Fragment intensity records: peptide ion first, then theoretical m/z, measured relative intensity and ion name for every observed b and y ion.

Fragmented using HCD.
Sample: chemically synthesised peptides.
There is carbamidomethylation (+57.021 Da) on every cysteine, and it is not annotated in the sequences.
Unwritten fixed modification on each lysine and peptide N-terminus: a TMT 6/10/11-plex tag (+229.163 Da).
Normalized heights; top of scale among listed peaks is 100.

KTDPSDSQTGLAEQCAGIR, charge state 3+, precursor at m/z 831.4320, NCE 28
```text
175.119 <6> <y1>
345.224 <1> <y3>
402.255 <100> <b3(2+)>
494.297 <3> <b5(2+)>
551.811 <26> <b6(2+)>
576.292 <3> <y5>
587.428 <2> <b1>
595.327 <3> <b7(2+)>
659.356 <13> <b8(2+)>
704.351 <6> <y6>
709.880 <12> <b9(2+)>
738.391 <9> <b10(2+)>
794.933 <15> <b11(2+)>
803.503 <3> <b3>
830.451 <8> <b12(2+)>
833.393 <7> <y7>
894.973 <4> <b13(2+)>
904.431 <12> <y8>
1017.515 <2> <y9>
1074.536 <10> <y10>
1159.589 <2> <b18(2+)>
1175.584 <7> <y11>
1390.674 <6> <y13>
1689.786 <7> <y16>
```

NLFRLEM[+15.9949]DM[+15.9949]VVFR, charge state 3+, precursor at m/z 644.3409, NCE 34
```text
175.119 <100> <y1>
322.187 <19> <y2>
344.213 <18> <b1>
380.737 <31> <b4(2+)>
421.256 <21> <y3>
457.297 <36> <b2>
501.800 <41> <b6(2+)>
520.324 <23> <y4>
575.318 <15> <b7(2+)>
604.366 <42> <b3>
632.831 <96> <b8(2+)>
667.360 <28> <y5>
706.349 <24> <b9(2+)>
755.883 <19> <b10(2+)>
782.387 <13> <y6>
805.418 <15> <b11(2+)>
```

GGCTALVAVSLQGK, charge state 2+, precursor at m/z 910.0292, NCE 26
```text
287.192 <7> <b1>
344.213 <7> <b2>
376.276 <25> <y1>
433.297 <55> <y2>
504.244 <13> <b3>
561.356 <32> <y3>
572.369 <4> <y9(2+)>
605.291 <18> <b4>
674.440 <21> <y4>
676.329 <38> <b5>
761.472 <80> <y5>
789.413 <63> <b6>
860.540 <40> <y6>
888.481 <100> <b7>
931.577 <84> <y7>
959.518 <51> <b8>
1030.646 <44> <y8>
1058.587 <56> <b9>
1143.730 <23> <y9>
1145.619 <17> <b10>
1214.767 <14> <y10>
1258.703 <9> <b11>
1315.815 <8> <y11>
1386.761 <18> <b12>
1443.783 <7> <b13>
1475.845 <5> <y12>
1532.867 <4> <y13>
```

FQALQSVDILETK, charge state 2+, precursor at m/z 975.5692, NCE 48
```text
376.276 <21> <y1>
377.239 <74> <b1>
505.297 <100> <b2>
576.334 <59> <b3>
606.366 <9> <y3>
689.418 <21> <b4>
719.450 <6> <y4>
817.477 <12> <b5>
832.534 <3> <y5>
904.509 <4> <b6>
947.561 <1> <y6>
1003.577 <1> <b7>
1118.604 <8> <b8>
```

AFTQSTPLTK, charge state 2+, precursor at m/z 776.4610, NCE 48
```text
301.207 <100> <b1>
376.276 <32> <y1>
448.276 <44> <b2>
477.323 <27> <y2>
549.323 <22> <b3>
590.407 <5> <y3>
677.382 <17> <b4>
687.460 <21> <y4>
764.414 <11> <b5>
788.508 <2> <y5>
865.462 <3> <b6>
875.540 <1> <y6>
```